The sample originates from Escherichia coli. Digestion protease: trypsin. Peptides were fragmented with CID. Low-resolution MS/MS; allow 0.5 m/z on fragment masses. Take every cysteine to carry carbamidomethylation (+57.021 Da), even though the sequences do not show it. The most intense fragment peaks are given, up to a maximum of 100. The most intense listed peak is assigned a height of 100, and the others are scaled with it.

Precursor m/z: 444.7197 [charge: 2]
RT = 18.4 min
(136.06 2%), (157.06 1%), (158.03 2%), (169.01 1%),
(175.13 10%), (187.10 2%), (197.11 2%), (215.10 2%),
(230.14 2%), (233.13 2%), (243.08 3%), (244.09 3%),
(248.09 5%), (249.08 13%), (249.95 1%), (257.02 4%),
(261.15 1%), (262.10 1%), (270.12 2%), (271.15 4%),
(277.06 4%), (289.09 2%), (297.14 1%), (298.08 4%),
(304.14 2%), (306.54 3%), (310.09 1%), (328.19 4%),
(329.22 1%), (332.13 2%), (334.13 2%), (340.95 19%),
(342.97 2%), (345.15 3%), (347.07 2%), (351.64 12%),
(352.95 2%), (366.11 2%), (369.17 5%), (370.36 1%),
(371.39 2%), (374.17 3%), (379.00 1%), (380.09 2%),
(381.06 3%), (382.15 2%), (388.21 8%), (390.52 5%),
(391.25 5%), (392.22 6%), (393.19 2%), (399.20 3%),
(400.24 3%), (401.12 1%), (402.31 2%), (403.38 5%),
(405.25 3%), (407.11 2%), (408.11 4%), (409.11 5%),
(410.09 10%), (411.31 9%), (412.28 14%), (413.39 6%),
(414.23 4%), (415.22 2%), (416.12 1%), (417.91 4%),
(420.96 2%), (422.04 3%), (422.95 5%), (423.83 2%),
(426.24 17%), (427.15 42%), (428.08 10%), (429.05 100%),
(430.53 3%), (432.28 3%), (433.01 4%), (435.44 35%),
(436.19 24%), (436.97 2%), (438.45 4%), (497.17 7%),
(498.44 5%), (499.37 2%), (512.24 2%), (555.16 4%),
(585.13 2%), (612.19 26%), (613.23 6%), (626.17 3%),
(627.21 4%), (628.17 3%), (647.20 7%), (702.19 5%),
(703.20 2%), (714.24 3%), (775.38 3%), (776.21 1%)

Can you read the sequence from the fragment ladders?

The neutral mass calculated from the precursor m/z 444.7197 and charge 2+ is 887.425 Da.

The y ions, taken from the C-terminus, build up from water plus a proton (19.018):
y1 175.13: +156.11 = R
y3 369.17: +194.04 = a gap (could be G + H, or P + P, in either order)
y4 497.17: +128.00 = K/Q
y5 612.19: +115.02 = D
y6 775.38: +163.19 = Y
Mass difference, last y ion to MH+: 113.05 = L/I

b series, reading in from the N-terminus, initial value a proton (1.007):
b2 277.06: +276.05 = a gap (could be E + F, or E + M(+15.99), or L/I + Y, in either order)
b3 392.22: +115.16 = D
b ion 714.24: +322.02 = an unassigned stretch
Subtract the last b ion from the whole peptide (MH+, less water): 156.18 = R

Combined: LYD(K/Q)<gap 194.04>R. These steps give only the mass of each gap. I and L are not distinguished.

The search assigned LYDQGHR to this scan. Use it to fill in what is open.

The gap of 194.04 is GH, calculated 194.080.
Its calculated mass is 887.425 Da, and the precursor gives 887.425.

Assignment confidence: 0.90
Fragment matches: y1 = 175.13, y3 = 369.17, y4 = 497.17, y5 = 612.19, y6 = 775.38, y6(2+) = 388.21, b2 = 277.06, b3 = 392.22, b6 = 714.24, y1-17 = 158.03, b3-18 = 374.17, a2 = 249.08, prec-18(2+) = 435.44, y3 iso1 = 370.36, b3 iso1 = 393.19, y5 iso1 = 613.23, y6 iso1 = 776.21